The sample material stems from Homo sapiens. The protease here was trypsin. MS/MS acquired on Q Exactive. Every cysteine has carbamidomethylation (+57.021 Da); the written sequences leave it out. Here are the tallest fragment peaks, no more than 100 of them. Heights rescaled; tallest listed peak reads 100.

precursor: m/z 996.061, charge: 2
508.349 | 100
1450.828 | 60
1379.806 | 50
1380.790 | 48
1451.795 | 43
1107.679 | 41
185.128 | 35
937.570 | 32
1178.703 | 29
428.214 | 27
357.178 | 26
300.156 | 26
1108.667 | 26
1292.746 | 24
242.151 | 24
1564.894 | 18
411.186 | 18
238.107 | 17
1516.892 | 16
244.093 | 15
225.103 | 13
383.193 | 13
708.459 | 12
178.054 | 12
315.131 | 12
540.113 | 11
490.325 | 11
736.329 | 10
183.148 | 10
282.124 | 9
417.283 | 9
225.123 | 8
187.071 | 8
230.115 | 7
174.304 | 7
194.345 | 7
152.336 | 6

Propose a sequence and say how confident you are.
LQDALASNAGLTQSIPILR[Label:13C(6)15N(4)] (0.99)

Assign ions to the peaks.
| m/z | ion |
|---|---|
| 508.349 | y4 |
| 1450.828 | y14 |
| 1379.806 | y13 |
| 1107.679 | y10 |
| 185.128 | y1 |
| 937.570 | y8 |
| 1178.703 | y11 |
| 428.214 | b4 |
| 357.178 | b3 |
| 300.156 | int(DAL) |
| 1292.746 | y12 |
| 242.151 | b2 |
| 411.186 | b4-NH3 |
| 244.093 | int(QD) |
| 708.459 | y6 |
| 315.131 | int(QDA) |
| 225.123 | b2-NH3 |
| 187.071 | int(DA) |
| 230.115 | int(TQ) |

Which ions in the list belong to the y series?
y1, y4, y6, y8, y10, y11, y12, y13 and y14.

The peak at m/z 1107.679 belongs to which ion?
m/z 1107.679: y10, the last 10 residues (GLTQSIPILR), charge 1+.

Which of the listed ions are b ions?
b2, b3 and b4.

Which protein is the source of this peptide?
Protein PRRC2B (PRRC2B, Q5JSZ5), residues 1813 to 1831.